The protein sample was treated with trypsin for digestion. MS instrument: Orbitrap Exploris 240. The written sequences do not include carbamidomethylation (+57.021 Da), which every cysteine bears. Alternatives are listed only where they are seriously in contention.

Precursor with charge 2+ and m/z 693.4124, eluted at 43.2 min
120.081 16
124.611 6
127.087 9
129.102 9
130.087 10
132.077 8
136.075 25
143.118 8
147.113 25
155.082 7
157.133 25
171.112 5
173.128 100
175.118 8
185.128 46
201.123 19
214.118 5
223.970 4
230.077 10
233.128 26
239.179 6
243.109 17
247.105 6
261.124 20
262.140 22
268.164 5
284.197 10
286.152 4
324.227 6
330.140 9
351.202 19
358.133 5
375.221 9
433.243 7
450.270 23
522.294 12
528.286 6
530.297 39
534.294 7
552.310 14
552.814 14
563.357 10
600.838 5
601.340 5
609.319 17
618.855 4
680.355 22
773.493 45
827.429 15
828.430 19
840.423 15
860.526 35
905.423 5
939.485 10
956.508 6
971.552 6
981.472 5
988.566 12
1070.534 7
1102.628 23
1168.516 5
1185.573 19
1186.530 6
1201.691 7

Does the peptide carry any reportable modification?
No.

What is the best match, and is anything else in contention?
LAVNQSPLIVGFK - 0.99

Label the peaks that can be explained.
120.08 imm F
129.10 y1-H2O+
130.09 y1-NH3+
147.11 y1+
157.13 a2+
185.13 b2+
284.20 b3+
324.23 internal PLI
330.14 internal NQS
351.20 y3+
433.24 y4-NH3+
450.27 y4+
563.36 y5+
601.34 y11++
773.49 y7+
860.53 y8+
971.55 y9-NH3+
1102.63 y10+
1201.69 y11+
Likely interfering peptide: SLNNQFASFIDK, 2+, precursor 692.35. Ions: b2+ 201.12, y2+ 262.14, y3+ 375.22, y4+ 522.29, y5+ 609.32, y7+ 827.43